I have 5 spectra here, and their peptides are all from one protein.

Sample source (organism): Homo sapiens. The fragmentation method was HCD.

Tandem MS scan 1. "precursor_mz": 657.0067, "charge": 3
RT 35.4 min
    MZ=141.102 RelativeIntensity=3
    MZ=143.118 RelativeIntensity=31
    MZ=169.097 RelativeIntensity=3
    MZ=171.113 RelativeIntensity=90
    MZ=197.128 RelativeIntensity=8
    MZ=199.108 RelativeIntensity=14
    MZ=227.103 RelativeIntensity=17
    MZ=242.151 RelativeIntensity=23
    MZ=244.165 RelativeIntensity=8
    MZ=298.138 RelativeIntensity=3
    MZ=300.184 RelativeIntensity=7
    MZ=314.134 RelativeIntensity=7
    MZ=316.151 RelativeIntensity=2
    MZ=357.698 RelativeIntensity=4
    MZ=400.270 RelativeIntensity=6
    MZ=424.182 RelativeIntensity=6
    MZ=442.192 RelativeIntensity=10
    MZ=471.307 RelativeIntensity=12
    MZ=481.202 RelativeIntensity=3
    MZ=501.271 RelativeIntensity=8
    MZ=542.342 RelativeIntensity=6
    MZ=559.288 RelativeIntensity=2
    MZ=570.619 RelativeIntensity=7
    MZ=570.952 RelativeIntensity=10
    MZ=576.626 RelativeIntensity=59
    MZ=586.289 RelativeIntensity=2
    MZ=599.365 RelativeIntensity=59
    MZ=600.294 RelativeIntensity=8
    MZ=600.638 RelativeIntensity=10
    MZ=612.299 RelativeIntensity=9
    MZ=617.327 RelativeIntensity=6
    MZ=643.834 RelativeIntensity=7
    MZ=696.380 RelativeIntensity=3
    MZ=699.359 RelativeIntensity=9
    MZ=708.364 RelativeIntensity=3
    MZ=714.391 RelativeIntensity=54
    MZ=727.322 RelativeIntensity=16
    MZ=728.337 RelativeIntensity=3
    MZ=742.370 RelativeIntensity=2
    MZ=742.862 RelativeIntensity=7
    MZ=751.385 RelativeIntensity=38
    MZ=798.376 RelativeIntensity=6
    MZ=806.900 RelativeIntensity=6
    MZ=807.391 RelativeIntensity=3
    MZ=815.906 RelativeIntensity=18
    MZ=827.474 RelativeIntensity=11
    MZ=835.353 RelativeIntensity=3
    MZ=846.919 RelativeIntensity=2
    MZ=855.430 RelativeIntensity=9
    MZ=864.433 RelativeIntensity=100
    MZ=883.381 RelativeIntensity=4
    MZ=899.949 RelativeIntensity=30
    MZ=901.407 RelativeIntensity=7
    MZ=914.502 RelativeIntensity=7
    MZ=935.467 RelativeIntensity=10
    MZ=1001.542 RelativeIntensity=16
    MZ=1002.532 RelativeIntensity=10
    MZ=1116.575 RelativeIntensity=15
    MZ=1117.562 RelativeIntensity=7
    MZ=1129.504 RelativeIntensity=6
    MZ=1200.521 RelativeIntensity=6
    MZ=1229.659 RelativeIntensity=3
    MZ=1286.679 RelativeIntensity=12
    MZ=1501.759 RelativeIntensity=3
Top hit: VAAPESQGLDSSLDGAARPK 99%
Fragment assignments: {"y2": 244.165, "y3": 400.270, "y4": 471.307, "y5": 542.342, "y6": 599.365, "y6++": 300.184, "y7": 714.391, "y7++": 357.698, "y8": 827.474, "y9": 914.502, "y10": 1001.542, "y10++": 501.271, "y11": 1116.575, "y12": 1229.659, "y13": 1286.679, "y13++": 643.834, "y15": 1501.759, "y15++": 751.385, "y16++": 815.906, "y17++": 864.433, "y17+++": 576.626, "y18++": 899.949, "y19++": 935.467, "b2": 171.113, "b3": 242.151, "y7-H2O": 696.380, "y14-NH3++": 699.359, "y15-H2O++": 742.370, "y15-NH3++": 742.862, "y16-H2O++": 806.900, "y16-NH3++": 807.391, "y17-H2O++": 855.430, "a2": 143.118, "internal AP-CO": 141.102, "internal AP": 169.097, "internal PE-CO": 199.108, "internal PE": 227.103, "internal APE": 298.138, "internal PES": 314.134, "internal LDS": 316.151, "internal PESQ": 442.192, "internal PESQGL": 612.299}

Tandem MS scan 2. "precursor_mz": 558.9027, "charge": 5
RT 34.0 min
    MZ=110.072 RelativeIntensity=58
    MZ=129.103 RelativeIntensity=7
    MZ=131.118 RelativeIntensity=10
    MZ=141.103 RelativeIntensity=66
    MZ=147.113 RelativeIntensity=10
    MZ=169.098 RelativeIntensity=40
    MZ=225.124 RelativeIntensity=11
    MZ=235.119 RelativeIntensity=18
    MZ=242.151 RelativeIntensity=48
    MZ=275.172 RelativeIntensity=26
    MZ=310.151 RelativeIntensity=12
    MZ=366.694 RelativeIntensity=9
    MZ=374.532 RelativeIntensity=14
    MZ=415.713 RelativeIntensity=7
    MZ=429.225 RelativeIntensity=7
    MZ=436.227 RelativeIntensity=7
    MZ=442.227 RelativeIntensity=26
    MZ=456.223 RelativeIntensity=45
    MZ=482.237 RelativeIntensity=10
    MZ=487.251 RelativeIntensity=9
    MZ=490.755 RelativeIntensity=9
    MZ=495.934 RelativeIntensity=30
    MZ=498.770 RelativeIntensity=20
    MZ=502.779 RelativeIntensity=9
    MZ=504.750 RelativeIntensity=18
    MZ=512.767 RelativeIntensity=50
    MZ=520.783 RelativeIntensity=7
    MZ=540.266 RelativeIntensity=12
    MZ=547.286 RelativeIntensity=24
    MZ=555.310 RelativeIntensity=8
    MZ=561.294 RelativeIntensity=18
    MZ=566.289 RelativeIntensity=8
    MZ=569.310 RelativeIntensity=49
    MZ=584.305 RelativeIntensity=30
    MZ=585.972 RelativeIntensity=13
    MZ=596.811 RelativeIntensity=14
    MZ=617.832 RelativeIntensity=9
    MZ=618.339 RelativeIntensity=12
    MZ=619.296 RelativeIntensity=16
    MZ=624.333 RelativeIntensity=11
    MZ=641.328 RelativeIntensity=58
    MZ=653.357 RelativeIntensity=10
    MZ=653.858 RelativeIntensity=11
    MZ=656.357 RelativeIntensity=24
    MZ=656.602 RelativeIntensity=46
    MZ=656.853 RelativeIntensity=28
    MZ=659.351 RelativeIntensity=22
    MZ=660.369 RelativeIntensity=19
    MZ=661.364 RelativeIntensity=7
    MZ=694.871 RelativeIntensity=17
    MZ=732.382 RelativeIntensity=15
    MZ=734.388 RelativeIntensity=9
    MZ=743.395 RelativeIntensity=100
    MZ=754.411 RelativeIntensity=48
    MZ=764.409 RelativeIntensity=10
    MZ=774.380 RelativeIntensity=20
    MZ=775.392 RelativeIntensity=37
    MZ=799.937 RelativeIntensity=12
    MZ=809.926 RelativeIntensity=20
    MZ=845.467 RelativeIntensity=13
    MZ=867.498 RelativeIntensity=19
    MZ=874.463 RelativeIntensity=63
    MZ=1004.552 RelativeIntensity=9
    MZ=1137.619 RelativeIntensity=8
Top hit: APPPHPHAHHLLPAAGGQHLLGPPDGAK 99%
Fragment assignments: {"y1": 147.113, "y3": 275.172, "y5": 487.251, "y6": 584.305, "y7": 641.328, "y8": 754.411, "y9": 867.498, "y10": 1004.552, "y10++": 502.779, "y14++": 659.351, "y15++": 694.871, "y16++": 743.395, "y16+++": 495.934, "y17++": 799.937, "y23+++": 764.409, "b2": 169.098, "b10++": 540.266, "b11++": 596.811, "b12++": 653.357, "y1-H2O": 129.103, "y6-H2O": 566.289, "y16-H2O++": 734.388, "a2": 141.103, "internal PH": 235.119, "internal PPPH": 429.225, "internal PAAGGQ": 482.237, "imm H": 110.072, "b12++ isotope": 653.858}

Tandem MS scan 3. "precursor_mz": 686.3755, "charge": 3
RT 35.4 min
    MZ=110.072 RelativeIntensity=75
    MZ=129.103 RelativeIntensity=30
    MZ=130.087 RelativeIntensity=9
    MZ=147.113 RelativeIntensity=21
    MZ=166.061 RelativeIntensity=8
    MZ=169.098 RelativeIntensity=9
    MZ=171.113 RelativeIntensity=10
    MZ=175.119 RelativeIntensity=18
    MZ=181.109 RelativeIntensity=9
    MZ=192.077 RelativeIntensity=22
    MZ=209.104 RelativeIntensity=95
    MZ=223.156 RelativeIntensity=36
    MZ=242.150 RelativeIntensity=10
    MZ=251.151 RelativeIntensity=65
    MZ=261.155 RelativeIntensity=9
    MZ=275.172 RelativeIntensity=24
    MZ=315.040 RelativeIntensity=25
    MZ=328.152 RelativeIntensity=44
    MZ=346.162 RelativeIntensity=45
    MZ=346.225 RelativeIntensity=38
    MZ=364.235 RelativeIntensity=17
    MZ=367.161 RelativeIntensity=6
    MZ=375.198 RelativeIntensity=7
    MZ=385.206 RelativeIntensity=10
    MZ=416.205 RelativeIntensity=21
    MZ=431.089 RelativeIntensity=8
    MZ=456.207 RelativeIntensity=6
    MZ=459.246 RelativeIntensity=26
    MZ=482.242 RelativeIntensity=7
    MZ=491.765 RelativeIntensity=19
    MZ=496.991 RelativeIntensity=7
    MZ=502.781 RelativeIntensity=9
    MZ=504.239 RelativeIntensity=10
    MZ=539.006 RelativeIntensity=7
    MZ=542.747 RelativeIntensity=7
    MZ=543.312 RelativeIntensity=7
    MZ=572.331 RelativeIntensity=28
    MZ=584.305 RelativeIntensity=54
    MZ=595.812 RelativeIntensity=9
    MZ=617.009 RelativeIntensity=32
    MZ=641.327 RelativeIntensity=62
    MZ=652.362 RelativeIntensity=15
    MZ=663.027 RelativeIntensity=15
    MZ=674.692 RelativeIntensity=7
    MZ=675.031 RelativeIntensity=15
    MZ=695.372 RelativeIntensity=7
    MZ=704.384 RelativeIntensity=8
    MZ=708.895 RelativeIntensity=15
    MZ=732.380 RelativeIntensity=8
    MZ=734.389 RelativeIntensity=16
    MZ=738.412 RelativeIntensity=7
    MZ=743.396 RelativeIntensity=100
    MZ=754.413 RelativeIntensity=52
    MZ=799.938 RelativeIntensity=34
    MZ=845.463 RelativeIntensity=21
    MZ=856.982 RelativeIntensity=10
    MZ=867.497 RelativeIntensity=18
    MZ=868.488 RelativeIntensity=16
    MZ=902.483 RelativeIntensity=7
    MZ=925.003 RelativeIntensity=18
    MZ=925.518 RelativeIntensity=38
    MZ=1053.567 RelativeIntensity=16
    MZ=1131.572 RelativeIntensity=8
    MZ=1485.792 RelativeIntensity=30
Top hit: AHHLLPAAGGQHLLGPPDGAK 99%
Fragment assignments: {"y1": 147.113, "y3": 275.172, "y6": 584.305, "y7": 641.327, "y8": 754.413, "y9": 867.497, "y10++": 502.781, "y16": 1485.792, "y16++": 743.396, "y17++": 799.938, "y19++": 925.003, "y19+++": 617.009, "b2": 209.104, "b3": 346.162, "b4": 459.246, "b5": 572.331, "b9": 868.488, "b11": 1053.567, "b12++": 595.812, "b13++": 652.362, "b14++": 708.895, "y1-H2O": 129.103, "y1-NH3": 130.087, "y16-H2O++": 734.389, "b3-H2O": 328.152, "a2": 181.109, "internal PA": 169.098, "internal LG": 171.113, "internal HL-CO": 223.156, "internal HL": 251.151, "internal HLL": 364.235, "internal GPPD": 367.161, "imm H": 110.072}

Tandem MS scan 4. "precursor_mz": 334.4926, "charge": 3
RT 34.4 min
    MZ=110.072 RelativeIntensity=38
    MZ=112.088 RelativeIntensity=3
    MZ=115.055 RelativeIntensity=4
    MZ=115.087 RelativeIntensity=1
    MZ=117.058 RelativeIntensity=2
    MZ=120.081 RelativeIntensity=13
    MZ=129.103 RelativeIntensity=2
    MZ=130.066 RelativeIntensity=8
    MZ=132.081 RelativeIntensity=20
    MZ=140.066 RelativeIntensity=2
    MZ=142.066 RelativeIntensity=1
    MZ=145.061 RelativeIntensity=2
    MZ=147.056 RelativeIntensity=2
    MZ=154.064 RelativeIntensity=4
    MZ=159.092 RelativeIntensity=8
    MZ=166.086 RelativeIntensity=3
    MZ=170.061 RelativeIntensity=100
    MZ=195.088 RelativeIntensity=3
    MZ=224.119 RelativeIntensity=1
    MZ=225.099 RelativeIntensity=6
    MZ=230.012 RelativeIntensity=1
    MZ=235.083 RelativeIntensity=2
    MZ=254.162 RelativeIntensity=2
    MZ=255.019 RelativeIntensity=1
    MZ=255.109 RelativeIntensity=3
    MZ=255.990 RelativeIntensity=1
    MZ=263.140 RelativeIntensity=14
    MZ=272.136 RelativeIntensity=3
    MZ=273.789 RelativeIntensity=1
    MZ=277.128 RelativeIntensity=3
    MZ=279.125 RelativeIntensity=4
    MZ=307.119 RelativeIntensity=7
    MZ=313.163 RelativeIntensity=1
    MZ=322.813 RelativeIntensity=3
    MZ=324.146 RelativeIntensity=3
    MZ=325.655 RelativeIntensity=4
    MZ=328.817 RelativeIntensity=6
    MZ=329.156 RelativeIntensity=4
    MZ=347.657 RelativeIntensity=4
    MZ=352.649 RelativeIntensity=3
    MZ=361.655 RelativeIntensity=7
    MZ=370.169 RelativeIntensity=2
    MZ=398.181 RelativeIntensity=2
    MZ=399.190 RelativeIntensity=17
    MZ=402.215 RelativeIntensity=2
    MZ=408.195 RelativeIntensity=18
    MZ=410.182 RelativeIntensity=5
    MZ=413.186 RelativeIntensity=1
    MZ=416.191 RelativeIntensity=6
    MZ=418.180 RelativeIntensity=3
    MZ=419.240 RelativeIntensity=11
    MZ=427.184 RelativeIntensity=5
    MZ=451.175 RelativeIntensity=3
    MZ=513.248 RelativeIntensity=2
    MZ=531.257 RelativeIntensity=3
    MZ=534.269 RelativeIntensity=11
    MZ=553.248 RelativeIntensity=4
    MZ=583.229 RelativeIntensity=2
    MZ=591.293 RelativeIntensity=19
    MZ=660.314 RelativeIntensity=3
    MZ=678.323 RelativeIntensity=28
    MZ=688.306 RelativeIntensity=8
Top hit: WHSGDRPF 99%
Fragment assignments: {"y1": 166.086, "y2": 263.140, "y3": 419.240, "y4": 534.269, "y5": 591.293, "y6": 678.323, "y7++": 408.195, "b2": 324.146, "b5": 583.229, "b6++": 370.169, "y3-NH3": 402.215, "y6-H2O": 660.314, "y7-H2O++": 399.190, "b6-NH3++": 361.655, "b7-NH3++": 410.182, "prec-NH3+++": 328.817, "internal SG": 145.061, "internal HS": 225.099, "internal RP": 254.162, "internal DR": 272.136, "internal GDR": 329.156, "internal SGDR": 416.191, "imm H": 110.072, "imm R-NH3": 112.088, "imm F": 120.081, "imm W": 159.092}

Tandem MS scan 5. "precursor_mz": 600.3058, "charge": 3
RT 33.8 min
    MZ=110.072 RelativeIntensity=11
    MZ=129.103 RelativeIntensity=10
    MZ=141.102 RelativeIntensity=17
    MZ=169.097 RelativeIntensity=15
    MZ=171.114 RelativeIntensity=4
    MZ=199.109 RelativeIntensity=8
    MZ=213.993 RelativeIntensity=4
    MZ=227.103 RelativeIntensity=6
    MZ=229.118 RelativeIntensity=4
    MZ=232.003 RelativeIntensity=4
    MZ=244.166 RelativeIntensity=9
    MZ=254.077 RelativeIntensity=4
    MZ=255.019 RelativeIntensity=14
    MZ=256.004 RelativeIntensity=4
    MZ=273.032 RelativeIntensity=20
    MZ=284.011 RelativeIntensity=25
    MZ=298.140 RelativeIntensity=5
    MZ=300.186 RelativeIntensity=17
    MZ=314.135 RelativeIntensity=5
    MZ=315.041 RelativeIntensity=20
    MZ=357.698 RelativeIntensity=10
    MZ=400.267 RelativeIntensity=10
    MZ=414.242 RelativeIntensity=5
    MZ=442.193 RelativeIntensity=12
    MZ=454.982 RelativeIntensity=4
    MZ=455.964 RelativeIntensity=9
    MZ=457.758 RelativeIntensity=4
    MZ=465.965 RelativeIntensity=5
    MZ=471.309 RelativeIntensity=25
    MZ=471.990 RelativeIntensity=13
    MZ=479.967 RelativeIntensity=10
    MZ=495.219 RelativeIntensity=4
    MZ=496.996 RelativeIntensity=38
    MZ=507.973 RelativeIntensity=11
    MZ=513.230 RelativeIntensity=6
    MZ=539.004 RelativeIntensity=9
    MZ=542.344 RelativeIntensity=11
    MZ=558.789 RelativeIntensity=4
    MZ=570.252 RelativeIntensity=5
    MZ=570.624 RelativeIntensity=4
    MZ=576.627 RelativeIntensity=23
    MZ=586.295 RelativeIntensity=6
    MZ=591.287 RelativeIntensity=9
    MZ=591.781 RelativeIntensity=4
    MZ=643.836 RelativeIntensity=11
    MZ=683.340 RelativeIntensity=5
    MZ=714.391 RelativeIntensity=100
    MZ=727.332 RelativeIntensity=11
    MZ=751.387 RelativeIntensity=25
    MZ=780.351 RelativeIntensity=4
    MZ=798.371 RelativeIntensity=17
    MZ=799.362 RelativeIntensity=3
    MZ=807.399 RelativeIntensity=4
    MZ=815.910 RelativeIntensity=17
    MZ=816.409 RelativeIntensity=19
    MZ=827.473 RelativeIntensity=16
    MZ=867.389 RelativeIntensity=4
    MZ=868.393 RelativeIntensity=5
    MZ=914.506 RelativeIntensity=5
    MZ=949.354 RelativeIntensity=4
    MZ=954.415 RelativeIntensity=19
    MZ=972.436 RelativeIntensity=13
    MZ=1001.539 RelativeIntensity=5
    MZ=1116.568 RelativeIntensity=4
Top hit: APESQGLDSSLDGAARPK 99%
Fragment assignments: {"y2": 244.166, "y3": 400.267, "y4": 471.309, "y5": 542.344, "y6++": 300.186, "y7": 714.391, "y7++": 357.698, "y8": 827.473, "y8++": 414.242, "y9": 914.506, "y9++": 457.758, "y10": 1001.539, "y11": 1116.568, "y11++": 558.789, "y13++": 643.836, "y15++": 751.387, "y16++": 815.910, "y17+++": 576.627, "b2": 169.097, "b3": 298.140, "b5": 513.230, "b6": 570.252, "b7": 683.340, "b8": 798.371, "b10": 972.436, "y1-H2O": 129.103, "y16-NH3++": 807.399, "b5-H2O": 495.219, "b8-H2O": 780.351, "b9-H2O": 867.389, "b10-H2O": 954.415, "a2": 141.102, "internal GL": 171.114, "internal PE-CO": 199.109, "internal PE": 227.103, "internal LD": 229.118, "internal PES": 314.135, "internal PESQ": 442.193, "y16++ isotope": 816.409}

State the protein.
Transcription factor Sp6 (SP6, Q3SY56).

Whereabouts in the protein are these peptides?
APPPHPHAHHLLPAAGGQHLLGPPDGAK (163-190), AHHLLPAAGGQHLLGPPDGAK (170-190), VAAPESQGLDSSLDGAARPK (194-213), APESQGLDSSLDGAARPK (196-213), WHSGDRPF (277-284).

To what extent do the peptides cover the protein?
Sequence coverage: 56/376 residues, 15%.